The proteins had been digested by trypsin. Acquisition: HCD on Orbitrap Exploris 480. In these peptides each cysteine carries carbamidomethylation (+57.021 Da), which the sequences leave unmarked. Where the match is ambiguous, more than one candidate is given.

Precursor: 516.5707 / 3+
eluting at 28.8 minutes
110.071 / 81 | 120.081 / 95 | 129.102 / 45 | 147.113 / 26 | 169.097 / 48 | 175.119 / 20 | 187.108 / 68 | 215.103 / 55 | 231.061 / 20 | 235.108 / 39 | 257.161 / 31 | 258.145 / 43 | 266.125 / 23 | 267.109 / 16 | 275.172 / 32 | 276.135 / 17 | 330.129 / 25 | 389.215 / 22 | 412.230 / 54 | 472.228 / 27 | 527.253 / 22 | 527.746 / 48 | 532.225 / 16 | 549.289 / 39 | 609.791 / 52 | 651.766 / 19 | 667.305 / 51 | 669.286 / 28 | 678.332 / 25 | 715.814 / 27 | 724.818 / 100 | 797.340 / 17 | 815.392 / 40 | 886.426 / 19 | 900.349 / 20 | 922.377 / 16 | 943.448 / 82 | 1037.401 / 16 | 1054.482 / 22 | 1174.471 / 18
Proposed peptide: VDDFQGAHEHHQK - very high, 99%
Elemental formula: C66H94N22O22 | Theoretical neutral mass: 1546.6913 Da | Cleavages seen: 11 of 12 | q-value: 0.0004 | Measured neutral mass: 1546.690 Da | Specificity: one end was not made by the enzyme
Annotated peaks:
110.071: imm H
120.081: imm F
129.102: y1-H2O
147.113: y1
187.108: a2
215.103: b2
231.061: internal DD
257.161: y2-H2O
258.145: y2-NH3
266.125: internal HQ
267.109: internal HE
275.172: y2
276.135: internal FQ
330.129: b3
412.230: y3
472.228: y8++
527.253: y9-H2O++
527.746: y9-NH3++
532.225: internal EHHQ
549.289: y4
609.791: y10++
667.305: y11++
678.332: y5
715.814: y12-H2O++
724.818: y12++
815.392: y6
886.426: y7
943.448: y8
1054.482: y9-NH3